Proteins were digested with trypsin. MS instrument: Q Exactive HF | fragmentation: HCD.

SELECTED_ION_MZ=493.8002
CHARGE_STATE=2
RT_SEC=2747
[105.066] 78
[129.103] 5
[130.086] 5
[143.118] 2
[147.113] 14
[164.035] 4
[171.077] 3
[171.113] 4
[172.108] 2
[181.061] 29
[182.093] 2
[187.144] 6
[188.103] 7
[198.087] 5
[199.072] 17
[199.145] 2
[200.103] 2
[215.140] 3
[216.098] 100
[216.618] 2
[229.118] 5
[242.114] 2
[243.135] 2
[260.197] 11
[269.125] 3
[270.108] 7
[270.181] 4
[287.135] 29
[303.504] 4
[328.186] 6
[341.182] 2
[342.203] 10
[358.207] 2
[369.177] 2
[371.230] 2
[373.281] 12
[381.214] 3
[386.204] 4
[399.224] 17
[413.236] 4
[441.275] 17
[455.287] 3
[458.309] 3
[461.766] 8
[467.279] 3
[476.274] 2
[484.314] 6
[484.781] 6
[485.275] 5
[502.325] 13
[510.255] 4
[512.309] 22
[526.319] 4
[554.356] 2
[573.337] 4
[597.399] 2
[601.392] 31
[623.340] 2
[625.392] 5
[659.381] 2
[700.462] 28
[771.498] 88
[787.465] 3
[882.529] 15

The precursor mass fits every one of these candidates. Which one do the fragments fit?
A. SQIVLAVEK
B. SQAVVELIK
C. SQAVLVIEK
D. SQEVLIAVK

B: SQAVVELIK. Tally of matched b and y ions: 3 for A, 11 for B, 7 for C and 3 for D.

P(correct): 99%
Marked peaks: 216.098 (b2), 771.498 (y7), 601.392 (y5), 287.135 (b3), 700.462 (y6), 199.072 (b2-NH3), 441.275 (y8-H2O^2+), 399.224 (AVVE internal), 882.529 (y8-NH3), 147.113 (y1), 502.325 (y4), 373.281 (y3), 260.197 (y2), 342.203 (VEL internal), 270.108 (b3-NH3), 188.103 (a2), 484.314 (y4-H2O), 328.186 (VVE internal), 229.118 (VE internal), 485.275 (b5), 130.086 (y1-NH3), 198.087 (b2-H2O), 129.103 (y1-H2O), 270.181 (AVV internal), 171.113 (AV internal), 386.204 (b4), 215.140 (EL-CO internal), 455.287 (VELI internal), 269.125 (b3-H2O), 143.118 (AV-CO internal), 243.135 (EL internal), 199.145 (VV internal), 369.177 (b4-NH3), 172.108 (QA-CO internal), 358.207 (a4), 200.103 (QA internal)